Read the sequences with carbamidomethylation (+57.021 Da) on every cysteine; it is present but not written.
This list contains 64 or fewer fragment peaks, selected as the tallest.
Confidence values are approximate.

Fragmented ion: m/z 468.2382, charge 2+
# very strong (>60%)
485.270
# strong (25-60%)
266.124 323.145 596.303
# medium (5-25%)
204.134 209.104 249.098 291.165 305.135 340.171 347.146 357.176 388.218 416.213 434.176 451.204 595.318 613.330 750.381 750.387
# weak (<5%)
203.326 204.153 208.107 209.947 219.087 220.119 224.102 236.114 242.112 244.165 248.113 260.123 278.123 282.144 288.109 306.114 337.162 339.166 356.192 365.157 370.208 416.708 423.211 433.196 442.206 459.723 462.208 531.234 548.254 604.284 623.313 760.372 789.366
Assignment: NAHQPPSGK
Estimated probability: 0.99
Close rivals: none close
PTMs: none; Elemental formula: C39H62N14O13; Calculated mass: 934.4621 Da; Mass error: -0.2 ppm; Explained intensity: 77%; Bonds covered: 7 of 8; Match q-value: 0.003; Observed mass: 934.462 Da; Termini: one end was not made by the enzyme; Stretches of unproven order: N1-A2
Matched peaks:
y2+ 204.134
internal AH 209.104
internal PSG-H2O 224.102
internal PSG 242.112
internal HQ 266.124
internal PPS 282.144
y3+ 291.165
b3-H2O+ 305.135
b3+ 323.145
internal AHQ 337.162
internal PPSG 339.166
y4-H2O+ 370.208
y4+ 388.218
a4+ 423.211
b4-H2O+ 433.196
b4-NH3+ 434.176
b4+ 451.204
p-NH3++ 459.723
y5+ 485.270
b5-NH3+ 531.234
b5+ 548.254
y6-H2O+ 595.318
y6-NH3+ 596.303
y6+ 613.330
y7+ 750.387
b8+ 789.366

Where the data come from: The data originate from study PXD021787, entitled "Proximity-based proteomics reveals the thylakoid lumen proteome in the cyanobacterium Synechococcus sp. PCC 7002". Organisms in this study: Synechococcus sp. and Picosynechococcus sp. PCC 7002. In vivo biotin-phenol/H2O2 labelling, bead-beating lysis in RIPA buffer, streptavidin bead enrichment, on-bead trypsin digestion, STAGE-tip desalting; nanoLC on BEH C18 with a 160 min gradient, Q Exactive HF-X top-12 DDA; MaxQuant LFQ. Conditions of this sample: strain: PCC 7002; material: cells; medium: A+ medium, 37 °C, continuous light; treatment: biotin-phenol 2.5 mM 30 min then H2O2 10 mM 1 min (APEX2 labelling); extract: streptavidin enrichment of biotinylated proteins, on-bead trypsin digest. Proteins were proteolysed with trypsin. Instrument | Q Exactive HF-X. Multiply charged fragments may be listed at their singly charged m/z, since the data were charge-deconvoluted.